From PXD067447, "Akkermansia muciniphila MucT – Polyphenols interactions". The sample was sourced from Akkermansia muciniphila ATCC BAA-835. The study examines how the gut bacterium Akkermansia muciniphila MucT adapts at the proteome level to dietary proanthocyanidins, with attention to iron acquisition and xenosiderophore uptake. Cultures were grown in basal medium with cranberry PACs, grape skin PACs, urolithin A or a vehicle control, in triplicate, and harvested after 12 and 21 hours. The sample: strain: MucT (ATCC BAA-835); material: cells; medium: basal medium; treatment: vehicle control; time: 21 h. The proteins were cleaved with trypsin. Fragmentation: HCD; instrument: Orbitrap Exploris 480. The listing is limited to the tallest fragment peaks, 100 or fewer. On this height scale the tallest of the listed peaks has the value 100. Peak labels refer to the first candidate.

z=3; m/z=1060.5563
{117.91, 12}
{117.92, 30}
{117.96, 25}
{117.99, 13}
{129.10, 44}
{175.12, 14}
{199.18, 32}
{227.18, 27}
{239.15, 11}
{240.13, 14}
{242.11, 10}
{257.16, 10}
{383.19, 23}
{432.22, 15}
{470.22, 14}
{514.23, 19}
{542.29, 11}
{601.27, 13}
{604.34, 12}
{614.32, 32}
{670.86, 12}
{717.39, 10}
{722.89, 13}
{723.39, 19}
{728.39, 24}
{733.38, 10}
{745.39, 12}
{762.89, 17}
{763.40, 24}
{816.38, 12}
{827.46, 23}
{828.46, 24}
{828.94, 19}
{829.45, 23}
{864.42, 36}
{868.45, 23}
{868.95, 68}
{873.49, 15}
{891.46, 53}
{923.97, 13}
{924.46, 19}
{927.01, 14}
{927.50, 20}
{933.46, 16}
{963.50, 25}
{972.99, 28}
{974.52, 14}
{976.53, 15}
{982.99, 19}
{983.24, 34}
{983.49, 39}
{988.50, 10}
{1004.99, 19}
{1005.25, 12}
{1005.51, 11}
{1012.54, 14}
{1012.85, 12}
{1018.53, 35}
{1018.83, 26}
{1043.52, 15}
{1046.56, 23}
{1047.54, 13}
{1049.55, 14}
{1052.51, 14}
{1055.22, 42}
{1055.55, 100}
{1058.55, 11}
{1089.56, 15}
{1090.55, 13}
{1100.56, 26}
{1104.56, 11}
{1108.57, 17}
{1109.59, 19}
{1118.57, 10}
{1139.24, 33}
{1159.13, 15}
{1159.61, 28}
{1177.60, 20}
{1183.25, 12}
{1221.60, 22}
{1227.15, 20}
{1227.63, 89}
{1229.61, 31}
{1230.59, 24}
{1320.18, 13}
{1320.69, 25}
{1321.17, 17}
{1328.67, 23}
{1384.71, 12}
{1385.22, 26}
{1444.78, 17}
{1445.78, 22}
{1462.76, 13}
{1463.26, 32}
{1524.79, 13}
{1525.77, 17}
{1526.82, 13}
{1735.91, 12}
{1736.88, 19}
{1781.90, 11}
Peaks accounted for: y8 at 864.42, y11 at 1229.61, y18-H2O^2+ at 972.99, y10 at 1100.56, y9 at 963.50, b7 at 728.39, y14^2+ isotope at 763.40, b8 isotope at 828.46, y12 at 1328.67, y16^2+ at 868.45, b8 at 827.46, b13 isotope at 1445.78, b13^2+ isotope at 723.39, y17-NH3^2+ isotope at 924.46, b13 at 1444.78, y14^2+ at 762.89, b10 at 1089.56, b2-NH3 at 240.13, b9 at 974.52, y1 at 175.12, y17-NH3^2+ at 923.97, b13^2+ at 722.89, y14 at 1524.79, b16-NH3 at 1735.91, y6 at 604.34, b2-H2O at 239.15, b5 at 542.29, y7 at 733.38, b2 at 257.16
Likeliest peptide: KQGVESVVFDKVQPNPVVEHVMEASSLAR, near certain, 99%
Calculated monoisotopic mass: 3178.6445 Da | Mass error: +0.8 ppm | Share of listed intensity explained: 25% | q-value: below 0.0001 | Protein: Iron-containing alcohol dehydrogenase (Amuc_1911, B2UNK9) | Position in protein: 57-85 | Measured neutral mass: 3178.647 Da | Residues whose order the peaks leave open: K1-Q2, G3-E5, S6-V7, K11-Q13, P14-N15, P16-V17, A24-A28